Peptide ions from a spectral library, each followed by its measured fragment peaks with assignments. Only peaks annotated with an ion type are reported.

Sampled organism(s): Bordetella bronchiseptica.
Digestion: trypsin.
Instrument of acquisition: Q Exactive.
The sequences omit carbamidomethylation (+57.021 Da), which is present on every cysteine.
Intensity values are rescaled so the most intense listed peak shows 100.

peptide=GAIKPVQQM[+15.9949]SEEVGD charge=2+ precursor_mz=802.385
101.071	54	a2
102.056	34	immonium E
129.066	42	b2
134.045	46	y1
191.066	100	y2
242.149	60	b3
325.188	44	internal PVQ
346.124	77	internal SEE
493.161	31	internal M[+15.9949]SEE
566.369	52	b6
694.422	68	b7
822.485	40	b8
969.527	37	b9
1314.650	29	b12
Certainty: high

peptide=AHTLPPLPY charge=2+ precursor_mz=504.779
110.071	11	immonium H
136.076	10	immonium Y
182.081	6	y1
195.113	4	internal PP
209.103	25	b2
239.114	4	internal HT
279.134	100	y2
292.140	22	b3-H2O
308.197	13	internal LPP
310.150	27	b3
405.224	13	b4-H2O
423.232	13	b4
520.288	8	b5
599.330	4	b6-H2O
Certainty: high

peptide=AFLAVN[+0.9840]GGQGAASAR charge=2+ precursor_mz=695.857
101.072	4	immonium Q
120.081	48	immonium F
143.118	11	internal AV-CO
157.134	8	internal LA-CO
171.113	7	internal AV
175.119	21	y1
185.129	19	internal LA
191.118	58	a2
219.113	100	b2
233.166	5	internal FL-CO
246.156	4	y2
261.160	7	internal FL
284.197	5	internal LAV
332.197	77	b3
375.239	5	a4
403.234	22	b4
404.228	10	y4
532.285	17	y6
717.366	11	y8
774.387	48	y9
871.404	6	y10-H2O
872.390	11	y10-NH3
889.414	94	y10
988.481	42	y11
1059.519	22	y12
1172.608	5	y13
Certainty: high

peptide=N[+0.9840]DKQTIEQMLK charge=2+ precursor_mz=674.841
101.071	10	immonium Q
102.055	6	immonium E
104.053	9	immonium M
129.102	100	y1-H2O
130.086	20	y1-NH3
147.113	28	y1
240.097	5	internal EQ-H2O
244.128	6	internal DK
258.108	7	internal EQ
260.196	11	y2
359.154	5	b3
391.239	8	y3
469.202	5	b4-H2O
470.191	5	b4-NH3
472.240	4	internal QTIE
487.213	10	b4
519.295	7	y4
588.262	4	b5
648.339	10	y5
761.420	8	y6
862.470	22	y7
972.510	4	y8-H2O
973.501	7	y8-NH3
990.528	12	y8
Certainty: high

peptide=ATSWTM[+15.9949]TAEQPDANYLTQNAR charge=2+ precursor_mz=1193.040
159.092	24	immonium W
173.092	5	b2
175.119	14	y1
231.079	6	internal TM[+15.9949]-H2O
242.113	7	b3-H2O
246.155	9	y2
249.091	13	internal TM[+15.9949]
274.118	6	internal SW
332.125	5	internal TM[+15.9949]T-H2O
350.137	5	internal TM[+15.9949]T
357.154	4	internal TSW-H2O
360.197	10	y3
375.167	5	internal TSW
421.174	5	internal TM[+15.9949]TA
488.259	9	y4
529.241	6	b5-H2O
589.305	23	y5
676.276	7	b6-H2O
702.388	14	y6
777.317	7	b7-H2O
865.458	8	y7
979.498	9	y8
1050.534	21	y9
1165.554	5	y10
1245.585	6	y11-NH3
1262.612	100	y11
1390.669	20	y12
1502.690	4	y13-NH3
1519.714	21	y13
1590.742	17	y14
1691.799	13	y15
Certainty: high